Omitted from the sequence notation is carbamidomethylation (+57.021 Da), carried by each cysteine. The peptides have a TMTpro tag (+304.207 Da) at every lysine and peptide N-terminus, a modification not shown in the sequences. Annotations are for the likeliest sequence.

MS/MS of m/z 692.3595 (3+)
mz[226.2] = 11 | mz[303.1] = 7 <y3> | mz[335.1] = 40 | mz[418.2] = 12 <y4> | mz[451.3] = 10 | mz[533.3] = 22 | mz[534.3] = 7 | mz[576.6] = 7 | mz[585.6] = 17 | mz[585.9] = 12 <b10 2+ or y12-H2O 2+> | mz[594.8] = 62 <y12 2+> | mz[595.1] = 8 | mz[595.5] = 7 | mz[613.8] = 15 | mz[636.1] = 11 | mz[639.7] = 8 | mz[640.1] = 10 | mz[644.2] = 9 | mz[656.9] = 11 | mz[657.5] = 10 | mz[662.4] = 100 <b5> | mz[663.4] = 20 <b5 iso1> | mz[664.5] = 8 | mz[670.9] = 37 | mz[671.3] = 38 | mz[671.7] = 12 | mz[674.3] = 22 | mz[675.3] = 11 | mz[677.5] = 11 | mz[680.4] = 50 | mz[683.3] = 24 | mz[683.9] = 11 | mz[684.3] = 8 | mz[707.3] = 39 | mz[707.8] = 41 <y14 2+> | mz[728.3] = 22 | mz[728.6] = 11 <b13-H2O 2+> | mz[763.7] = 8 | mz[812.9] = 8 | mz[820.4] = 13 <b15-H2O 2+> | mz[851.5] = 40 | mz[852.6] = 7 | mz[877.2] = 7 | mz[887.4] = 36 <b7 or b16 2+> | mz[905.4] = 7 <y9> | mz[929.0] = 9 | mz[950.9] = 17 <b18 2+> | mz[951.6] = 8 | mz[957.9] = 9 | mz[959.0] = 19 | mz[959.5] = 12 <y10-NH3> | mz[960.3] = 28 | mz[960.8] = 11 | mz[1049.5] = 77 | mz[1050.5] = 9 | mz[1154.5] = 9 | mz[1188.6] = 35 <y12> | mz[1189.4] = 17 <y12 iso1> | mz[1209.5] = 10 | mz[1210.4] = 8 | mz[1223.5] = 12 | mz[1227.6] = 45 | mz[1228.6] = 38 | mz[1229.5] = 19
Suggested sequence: AAGSAPQPDATTTALDGAR
Estimated confidence: very likely
Next best: -
Modifications: only the fixed ones
Molecular formula: C80[13C]7H144N24[15N]2O32
Calculated mass: 2074.0616 Da
Share of listed intensity explained: 31%
Bond coverage: 6 of 18
From protein: 4-hydroxy-tetrahydrodipicolinate reductase (dapB, A0A291QHG9)
Species: Streptomyces formicae
Neutral mass: 2074.057 Da

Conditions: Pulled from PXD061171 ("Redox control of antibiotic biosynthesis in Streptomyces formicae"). The sample was obtained from Streptomyces formicae. Conditions of this sample: material: whole-cell biomass; medium: SFM agar; time: 5 days growth. The protease here was trypsin. For these measurements the instrument was Orbitrap Eclipse and fragmentation was done by CID. Low-resolution MS/MS; allow 0.5 m/z on fragment masses.